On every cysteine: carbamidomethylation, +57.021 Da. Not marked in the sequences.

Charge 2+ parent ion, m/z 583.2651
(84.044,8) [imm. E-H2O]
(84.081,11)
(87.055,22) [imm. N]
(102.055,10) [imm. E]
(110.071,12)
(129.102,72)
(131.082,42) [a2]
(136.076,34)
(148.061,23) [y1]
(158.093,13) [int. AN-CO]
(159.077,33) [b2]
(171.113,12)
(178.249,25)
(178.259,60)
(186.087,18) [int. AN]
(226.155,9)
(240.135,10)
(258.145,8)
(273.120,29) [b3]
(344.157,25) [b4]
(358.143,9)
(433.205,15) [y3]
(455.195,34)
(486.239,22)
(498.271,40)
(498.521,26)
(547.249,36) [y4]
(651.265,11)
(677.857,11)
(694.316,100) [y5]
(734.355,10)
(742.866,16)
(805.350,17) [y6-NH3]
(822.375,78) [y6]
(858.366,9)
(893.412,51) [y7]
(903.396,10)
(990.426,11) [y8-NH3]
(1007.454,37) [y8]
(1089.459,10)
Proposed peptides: {"SANAQFNREE": "99%"}
PTMs: none | Calculated monoisotopic mass: 1164.5160 Da | Matched intensity: 55% | Bonds covered: 7 of 9 | From protein: Protein LSM14 homolog B (LSM14B, Q9BX40) | Species: Homo sapiens | Stretches of unproven order: S1-A2, R8-E9

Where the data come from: The sample originates from Homo sapiens. Experimental condition: material: cell lysate affinity pull-down; extract: anti-HA pull-down. Digestion enzyme: Glu-C. Setup: Orbitrap Fusion Lumos, HCD.